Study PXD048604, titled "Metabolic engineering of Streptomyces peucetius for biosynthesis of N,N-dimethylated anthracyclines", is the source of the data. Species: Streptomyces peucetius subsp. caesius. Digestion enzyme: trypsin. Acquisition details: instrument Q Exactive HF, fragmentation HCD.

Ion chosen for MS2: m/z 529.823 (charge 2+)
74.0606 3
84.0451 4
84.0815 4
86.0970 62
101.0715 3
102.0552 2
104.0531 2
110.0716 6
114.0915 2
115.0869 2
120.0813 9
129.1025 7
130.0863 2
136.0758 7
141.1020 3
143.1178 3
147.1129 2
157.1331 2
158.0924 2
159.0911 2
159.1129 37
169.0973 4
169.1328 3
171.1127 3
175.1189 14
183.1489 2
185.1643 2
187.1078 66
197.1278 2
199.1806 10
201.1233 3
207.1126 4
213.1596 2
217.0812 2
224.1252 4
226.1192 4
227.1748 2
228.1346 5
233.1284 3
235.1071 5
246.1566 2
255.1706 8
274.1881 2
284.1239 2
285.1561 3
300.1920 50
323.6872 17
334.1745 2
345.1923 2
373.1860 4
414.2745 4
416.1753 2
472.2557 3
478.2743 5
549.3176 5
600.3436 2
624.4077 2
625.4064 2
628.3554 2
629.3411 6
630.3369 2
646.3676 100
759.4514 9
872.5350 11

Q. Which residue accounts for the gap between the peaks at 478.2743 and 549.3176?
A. Observed 71.0433, residue mass 71.0371, matched to alanine (A).

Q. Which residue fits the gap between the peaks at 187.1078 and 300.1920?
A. The separation is 113.0842, consistent with leucine or isoleucine (L/I) at residue mass 113.0841.

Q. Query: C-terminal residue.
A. Arginine, symbol R.

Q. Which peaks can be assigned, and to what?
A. 86.0970 -> imm(L/I), 120.0813 -> imm(F), 158.0924 -> y1-17, 159.1129 -> a2, 169.0973 -> b2-18, 175.1189 -> y1, 185.1643 -> int(VL-28), 187.1078 -> b2, 199.1806 -> int(LI-28), 213.1596 -> int(VL), 226.1192 -> int(PAG), 227.1748 -> int(LI), 274.1881 -> y2, 300.1920 -> b3, 323.6872 -> y6^2+, 373.1860 -> int(PAGF), 472.2557 -> int(PAGFV), 478.2743 -> y4, 549.3176 -> y5, 629.3411 -> y6-17, 646.3676 -> y6, 759.4514 -> y7, 872.5350 -> y8

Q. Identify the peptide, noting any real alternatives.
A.
1. SVLIPAGFVR, probability 99%

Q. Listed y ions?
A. y1, y2, y4, y5, y6, y7 and y8.

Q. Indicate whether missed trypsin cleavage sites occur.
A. No.

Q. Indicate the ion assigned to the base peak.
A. m/z 646.3676 represents y6, namely the last 6 residues (PAGFVR), charge 1+.